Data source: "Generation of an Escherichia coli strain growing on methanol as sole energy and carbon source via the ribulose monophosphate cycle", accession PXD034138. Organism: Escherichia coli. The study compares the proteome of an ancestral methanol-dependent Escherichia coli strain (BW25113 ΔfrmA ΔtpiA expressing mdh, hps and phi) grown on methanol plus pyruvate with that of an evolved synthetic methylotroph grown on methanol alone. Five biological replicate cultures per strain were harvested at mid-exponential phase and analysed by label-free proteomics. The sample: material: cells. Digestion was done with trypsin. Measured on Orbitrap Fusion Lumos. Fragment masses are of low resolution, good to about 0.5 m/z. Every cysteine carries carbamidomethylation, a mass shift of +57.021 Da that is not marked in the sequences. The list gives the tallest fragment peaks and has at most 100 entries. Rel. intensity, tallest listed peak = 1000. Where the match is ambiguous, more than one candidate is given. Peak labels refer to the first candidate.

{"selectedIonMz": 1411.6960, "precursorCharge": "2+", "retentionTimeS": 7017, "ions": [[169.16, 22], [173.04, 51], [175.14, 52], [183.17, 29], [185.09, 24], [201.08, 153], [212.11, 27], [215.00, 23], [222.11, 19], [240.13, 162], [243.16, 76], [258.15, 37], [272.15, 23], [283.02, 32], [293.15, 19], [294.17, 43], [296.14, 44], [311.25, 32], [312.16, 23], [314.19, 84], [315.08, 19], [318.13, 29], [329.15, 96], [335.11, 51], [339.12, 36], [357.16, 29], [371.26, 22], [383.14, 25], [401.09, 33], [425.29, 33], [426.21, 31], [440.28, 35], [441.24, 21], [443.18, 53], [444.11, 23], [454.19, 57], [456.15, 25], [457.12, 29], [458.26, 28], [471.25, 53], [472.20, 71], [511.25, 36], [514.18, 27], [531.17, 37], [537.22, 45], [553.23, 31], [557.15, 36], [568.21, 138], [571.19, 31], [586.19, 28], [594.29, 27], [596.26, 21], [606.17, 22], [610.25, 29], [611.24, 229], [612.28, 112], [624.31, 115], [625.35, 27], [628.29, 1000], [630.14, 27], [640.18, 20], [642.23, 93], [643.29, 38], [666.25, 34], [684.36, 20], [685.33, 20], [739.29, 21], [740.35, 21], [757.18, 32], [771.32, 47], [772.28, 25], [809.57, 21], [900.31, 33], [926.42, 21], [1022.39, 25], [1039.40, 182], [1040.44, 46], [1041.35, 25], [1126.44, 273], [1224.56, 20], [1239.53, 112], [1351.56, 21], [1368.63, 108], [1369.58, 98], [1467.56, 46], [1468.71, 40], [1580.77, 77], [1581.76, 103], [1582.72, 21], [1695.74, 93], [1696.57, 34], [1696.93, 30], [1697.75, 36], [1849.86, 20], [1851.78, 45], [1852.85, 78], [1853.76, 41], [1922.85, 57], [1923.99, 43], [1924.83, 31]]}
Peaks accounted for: 175.14 is y1 +R, 335.11 is y2 +C, 531.17 is y4 +PV, 628.29 is y5 +P, 757.18 is y6 +E, 1039.40 is y9 +PNA, 1126.44 is y10 +S, 1239.53 is y11 +I, 1368.63 is y12 +E, 1580.77 is y14 +LV, 1695.74 is y15 +D, 1851.78 is y17 +GV, 926.42 is y17^2, 1922.85 is y18 +A, 201.08 is b2 +EA, 314.19 is b3 +L, 443.18 is b4 +E, 571.19 is b5 +K, 642.23 is b6 +A, 771.32 is b7 +E, 900.31 is b8 +E, 318.13 is y2-NH3, 514.18 is y4-NH3, 610.25 is y5-H2O, 611.24 is y5-NH3, 739.29 is y6-H2O, 1022.39 is y9-NH3, 1351.56 is y12-NH3, 183.17 is b2-H2O, 296.14 is b3-H2O, 425.29 is b4-H2O, 553.23 is b5-H2O, 624.31 is b6-H2O, 1224.56 is b12-H2O, 173.04 is a2, 1852.85 is a18, 612.28 is y5-NH3+i, 643.29 is b6+i, 772.28 is b7+i, 1040.44 is y9+i, 1369.58 is y12+i, 1696.57 is y15+i, 1923.99 is y18+i
Best candidate: EALEKAEEAGVDLVEISPNAEPPVCR 99%
Mods: only the fixed ones
Precursor mass error: -1.0 ppm
Intensity explained: 64%
From protein: Translation initiation factor IF-3 (infC, P0A709)
Position in protein: 41-66
Organism: Escherichia coli
Observed mass: 2821.377 Da
Stretches of unproven order: E1-A2, G10-V11, L13-V14, P18-A20, P23-V24